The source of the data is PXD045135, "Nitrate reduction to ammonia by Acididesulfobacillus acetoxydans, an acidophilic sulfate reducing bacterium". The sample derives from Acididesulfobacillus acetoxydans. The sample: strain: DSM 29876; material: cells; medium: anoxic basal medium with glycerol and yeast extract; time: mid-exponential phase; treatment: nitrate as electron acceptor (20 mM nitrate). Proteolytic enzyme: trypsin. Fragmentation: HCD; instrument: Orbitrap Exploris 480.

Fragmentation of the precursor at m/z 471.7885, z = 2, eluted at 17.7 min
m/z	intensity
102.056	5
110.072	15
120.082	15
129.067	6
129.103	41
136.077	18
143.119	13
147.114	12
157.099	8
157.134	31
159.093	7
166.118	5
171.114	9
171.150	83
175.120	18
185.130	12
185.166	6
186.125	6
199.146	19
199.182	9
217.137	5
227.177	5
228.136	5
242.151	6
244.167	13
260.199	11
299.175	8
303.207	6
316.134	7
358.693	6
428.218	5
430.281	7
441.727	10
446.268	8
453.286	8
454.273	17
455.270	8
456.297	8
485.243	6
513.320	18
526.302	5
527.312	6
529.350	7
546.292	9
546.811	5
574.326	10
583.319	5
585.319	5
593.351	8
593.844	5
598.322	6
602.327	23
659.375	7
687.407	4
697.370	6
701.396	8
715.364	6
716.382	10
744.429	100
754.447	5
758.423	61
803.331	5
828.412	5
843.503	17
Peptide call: VVGLQADLK (99%)
Molecular formula: C42H75N11O13 | Mass error: +8.3 ppm | Matched intensity: 38% | Bond coverage: 7 of 8 | From protein: Arginine utilization regulatory protein RocR (DEACI_2444, A0A8S0Y381) | Residues: 128-136 | Organism: Acididesulfobacillus acetoxydans | Neutral mass: 941.562 Da | Order not fixed by the main ion series: A6-D7
Peak labels: 129.103 (y1-H2O); 147.114 (y1); 171.150 (a2); 199.146 (b2); 260.199 (y2); 299.175 (internal GLQ); 428.218 (internal LQAD); 446.268 (y4); 574.326 (y5); 687.407 (y6); 744.429 (y7); 843.503 (y8)
Another precursor seems to contribute: ALGVNLAER, charge 2, m/z 471.77; its peaks: 175.120 (y1); 185.130 (b2); 242.151 (b3); 602.327 (y5); 701.396 (y6); 758.423 (y7)